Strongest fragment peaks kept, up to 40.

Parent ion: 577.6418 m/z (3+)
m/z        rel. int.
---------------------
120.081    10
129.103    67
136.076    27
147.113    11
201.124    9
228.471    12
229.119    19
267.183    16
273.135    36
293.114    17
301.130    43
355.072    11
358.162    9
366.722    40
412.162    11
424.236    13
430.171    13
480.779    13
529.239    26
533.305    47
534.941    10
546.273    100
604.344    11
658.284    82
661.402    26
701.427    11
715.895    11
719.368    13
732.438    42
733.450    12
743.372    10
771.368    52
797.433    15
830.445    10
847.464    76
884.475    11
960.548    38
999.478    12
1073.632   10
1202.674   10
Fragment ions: 147.11 y1 +K, 533.31 y4 +TRE, 661.40 y5 +K, 732.44 y6 +A, 366.72 y6++, 847.46 y7 +D, 424.24 y7++, 960.55 y8 +L, 480.78 y8++, 1073.63 y9 +I, 1202.67 y10 +E, 715.90 y12++ +EV, 797.43 y13++ +Y, 301.13 b2 +HY, 430.17 b3 +E, 529.24 b4 +V, 658.28 b5 +E, 771.37 b6 +I, 999.48 b8 +LD, 129.10 y1-H2O, 830.45 y7-NH3, 412.16 b3-H2O, 273.14 a2, 743.37 a6, 201.12 int(EV-CO), 229.12 int(EV), 293.11 int(YE), 358.16 int(EVE), 136.08 immonium Y
Peptide call: HYEVEILDAKTREK (very high)
Mods: none
Elemental formula: C76H123N21O25
Mass error: +2.1 ppm
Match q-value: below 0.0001
From protein: Very-long-chain enoyl-CoA reductase (TECR, Q9NZ01)
Protein positions: 3-16
Measured neutral mass: 1729.904 Da
Order not shown by the fragments: T11-E13

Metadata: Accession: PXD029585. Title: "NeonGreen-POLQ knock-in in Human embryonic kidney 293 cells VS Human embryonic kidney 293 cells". Sample species: Homo sapiens. Digested with trypsin. Precursors were fragmented using HCD; instrument: Orbitrap Exploris 480.